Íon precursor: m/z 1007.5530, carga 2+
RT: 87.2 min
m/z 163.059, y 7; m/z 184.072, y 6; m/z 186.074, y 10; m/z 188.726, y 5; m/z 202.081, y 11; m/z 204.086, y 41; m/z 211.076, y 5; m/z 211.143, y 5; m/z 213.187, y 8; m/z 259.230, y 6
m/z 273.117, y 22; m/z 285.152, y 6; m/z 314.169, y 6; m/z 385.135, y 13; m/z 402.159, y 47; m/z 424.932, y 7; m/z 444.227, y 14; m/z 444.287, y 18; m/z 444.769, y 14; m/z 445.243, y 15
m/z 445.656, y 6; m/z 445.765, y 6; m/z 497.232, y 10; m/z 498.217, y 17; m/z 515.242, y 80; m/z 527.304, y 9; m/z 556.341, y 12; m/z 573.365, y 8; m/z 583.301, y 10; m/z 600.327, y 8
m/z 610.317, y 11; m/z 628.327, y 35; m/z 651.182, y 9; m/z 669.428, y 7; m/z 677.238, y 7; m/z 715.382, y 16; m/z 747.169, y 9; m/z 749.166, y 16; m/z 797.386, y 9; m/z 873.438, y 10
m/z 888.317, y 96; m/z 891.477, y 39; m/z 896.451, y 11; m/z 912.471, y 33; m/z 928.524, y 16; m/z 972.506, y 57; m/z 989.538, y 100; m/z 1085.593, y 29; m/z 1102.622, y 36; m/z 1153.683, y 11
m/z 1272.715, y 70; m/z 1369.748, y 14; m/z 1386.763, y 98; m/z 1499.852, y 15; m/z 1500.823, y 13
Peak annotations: {"573.37": "y6", "989.54": "y10", "1102.62": "y11 +I", "1272.72": "y13 +GL", "1386.76": "y14 +N", "1499.85": "y15 +I", "202.08": "b2 +SN", "273.12": "b3 +A", "402.16": "b4 +E", "515.24": "b5 +L", "628.33": "b6 +I", "912.47": "b9 +NGL", "556.34": "y6-NH3", "669.43": "y7-NH3", "972.51": "y10-NH3", "1085.59": "y11-NH3", "1369.75": "y14-NH3", "184.07": "b2-H2O", "385.14": "b4-NH3", "497.23": "b5-H2O", "498.22": "b5-NH3", "610.32": "b6-H2O", "600.33": "a6", "285.15": "int. ING", "314.17": "int. AEL"}
Leading candidate: SNAELINGLIGMDLGKLSAV-[Amidated]
How sure: 90%
Mods: amidation on the C-terminus; Elemental formula: C87H152N24O28S; Theoretical neutral mass: 2013.0929 Da; Protein: Pigment dispersing factor homolog pdf-1 (pdf-1, G8JYC6); Position in protein: 43-62

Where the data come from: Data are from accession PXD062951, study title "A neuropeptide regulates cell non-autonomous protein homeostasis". Species: Caenorhabditis elegans. Recorded for this sample: material: whole worms (adult hermaphrodites); time: day 2 of adulthood; medium: liquid culture with E. coli OP50; extract: methanol/water/acetic acid peptide extract, delipidated, size-excluded, C18 desalted. No protease was added before measurement. Spectrometer: Q Exactive.